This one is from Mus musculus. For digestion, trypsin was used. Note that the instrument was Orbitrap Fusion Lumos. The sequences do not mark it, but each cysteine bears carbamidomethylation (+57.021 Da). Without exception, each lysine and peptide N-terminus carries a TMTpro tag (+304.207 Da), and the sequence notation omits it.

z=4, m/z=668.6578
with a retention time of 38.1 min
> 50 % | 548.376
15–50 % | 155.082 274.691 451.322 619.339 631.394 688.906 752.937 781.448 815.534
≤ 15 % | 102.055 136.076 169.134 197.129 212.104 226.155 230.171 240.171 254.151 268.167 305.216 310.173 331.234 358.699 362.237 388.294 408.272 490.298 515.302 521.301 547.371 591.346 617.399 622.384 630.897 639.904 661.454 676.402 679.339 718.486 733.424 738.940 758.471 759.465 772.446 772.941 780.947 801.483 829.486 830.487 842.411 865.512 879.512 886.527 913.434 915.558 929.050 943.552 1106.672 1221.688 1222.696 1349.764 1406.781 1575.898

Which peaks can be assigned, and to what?
y1	451.32
y2	548.38
y2++	274.69
y3	661.45
y3++	331.23
y4	718.49
y5	815.53
y5++	408.27
b1	362.24
b2	490.30
b3	619.34
b6++	631.39
b7++	688.91
b8++	752.94
b9++	781.45
b11++	879.51
b12++	929.05
b6-H2O++	622.38
b9-H2O++	772.45
b9-NH3++	772.94
a3	591.35
internal GP	155.08
internal PV-CO	169.13
internal PV	197.13
internal GPV	254.15
internal PGL	268.17
internal KDQ	676.40
internal KDQG	733.42
internal PLKD	758.47
internal PLKDQG	943.55
immonium E	102.06
whole tag	305.22

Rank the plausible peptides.
GQEPLKDQGPVVPGLPK - confident, 99%